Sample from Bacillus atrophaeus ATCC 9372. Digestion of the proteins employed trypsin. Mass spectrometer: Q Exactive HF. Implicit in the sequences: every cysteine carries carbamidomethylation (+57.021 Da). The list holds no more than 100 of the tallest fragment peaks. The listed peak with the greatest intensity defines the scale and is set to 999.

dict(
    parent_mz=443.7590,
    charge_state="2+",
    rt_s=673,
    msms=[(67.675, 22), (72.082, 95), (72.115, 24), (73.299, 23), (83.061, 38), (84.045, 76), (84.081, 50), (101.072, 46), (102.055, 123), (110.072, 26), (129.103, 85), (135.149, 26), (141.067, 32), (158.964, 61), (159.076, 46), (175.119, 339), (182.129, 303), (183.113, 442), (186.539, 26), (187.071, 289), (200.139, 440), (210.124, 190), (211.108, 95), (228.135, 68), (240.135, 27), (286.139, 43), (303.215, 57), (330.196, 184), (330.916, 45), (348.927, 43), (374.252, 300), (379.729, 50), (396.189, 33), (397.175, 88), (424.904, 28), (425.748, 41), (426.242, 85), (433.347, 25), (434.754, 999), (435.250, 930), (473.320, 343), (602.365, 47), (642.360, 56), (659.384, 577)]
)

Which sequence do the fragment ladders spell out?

The precursor at m/z 443.7590 with charge 2+ has a neutral mass of 885.503 Da.

y ions: C-terminus first, starting mass water plus a proton (19.018):
y1 175.119: +156.101 = R
y2 303.215: +128.096 = K
y3 374.252: +71.037 = A
y4 473.320: +99.068 = V
y5 602.365: +129.045 = E
y6 659.384: +57.019 = G
From the last y ion up to MH+: 227.13 = tentatively A + R, or L/I + N, or Q + V, order unknown

These steps get as far as <227.13>GEVAKR, leaving the gaps open.

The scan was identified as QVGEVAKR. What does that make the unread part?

227.13 Da is QV, whose residues add up to 227.127.
The whole peptide comes to 885.503 Da, against 885.503 measured.

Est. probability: 99%
Fragment ions:
72.082	immonium V
84.045	immonium E-H2O
84.081	immonium K-NH3
101.072	a1
102.055	immonium E
159.076	int. GE-CO
175.119	y1
187.071	int. GE
200.139	a2
210.124	b2-H2O
211.108	b2-NH3
228.135	b2
286.139	int. VGE
303.215	y2
330.196	y6++
374.252	y3
379.729	y7++
396.189	b4-H2O
397.175	b4-NH3
434.754	precursor-H2O++
435.250	precursor-NH3++
473.320	y4
602.365	y5
642.360	y6-NH3
659.384	y6